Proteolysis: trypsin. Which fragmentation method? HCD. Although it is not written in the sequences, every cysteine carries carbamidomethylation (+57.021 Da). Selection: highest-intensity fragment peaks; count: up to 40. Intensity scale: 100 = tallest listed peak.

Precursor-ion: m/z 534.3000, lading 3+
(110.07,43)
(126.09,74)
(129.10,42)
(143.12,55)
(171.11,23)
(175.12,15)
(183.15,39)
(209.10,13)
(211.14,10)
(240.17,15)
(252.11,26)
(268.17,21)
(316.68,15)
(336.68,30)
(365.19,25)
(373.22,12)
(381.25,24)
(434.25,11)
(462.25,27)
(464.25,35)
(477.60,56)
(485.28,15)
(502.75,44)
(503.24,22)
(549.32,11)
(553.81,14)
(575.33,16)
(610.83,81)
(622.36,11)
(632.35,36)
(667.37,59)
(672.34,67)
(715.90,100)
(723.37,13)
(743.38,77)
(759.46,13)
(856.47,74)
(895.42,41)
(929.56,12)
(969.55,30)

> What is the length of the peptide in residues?
Number of residues: 15.

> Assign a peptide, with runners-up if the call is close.
[+42.0106]-KPIGGHILAHASTTR - 0.90

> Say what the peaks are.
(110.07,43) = immonium H
(126.09,74) = unassigned
(129.10,42) = unassigned
(143.12,55) = a1
(171.11,23) = b1
(175.12,15) = y1
(183.15,39) = int(PI-CO)
(209.10,13) = int(AH)
(211.14,10) = int(PI)
(240.17,15) = a2
(252.11,26) = int(GGH)
(268.17,21) = b2
(316.68,15) = b6++
(336.68,30) = y6++
(365.19,25) = int(IGGH)
(373.22,12) = b7++
(381.25,24) = b3
(434.25,11) = unassigned
(462.25,27) = int(PIGGH)
(464.25,35) = y4
(477.60,56) = y14+++
(485.28,15) = y9++
(502.75,44) = unassigned
(503.24,22) = unassigned
(549.32,11) = unassigned
(553.81,14) = y10++
(575.33,16) = int(PIGGHI)
(610.83,81) = y12++
(622.36,11) = unassigned
(632.35,36) = b6
(667.37,59) = y13++
(672.34,67) = y6
(715.90,100) = y14++
(723.37,13) = unassigned
(743.38,77) = y7
(759.46,13) = unassigned
(856.47,74) = y8
(895.42,41) = unassigned
(929.56,12) = b9
(969.55,30) = y9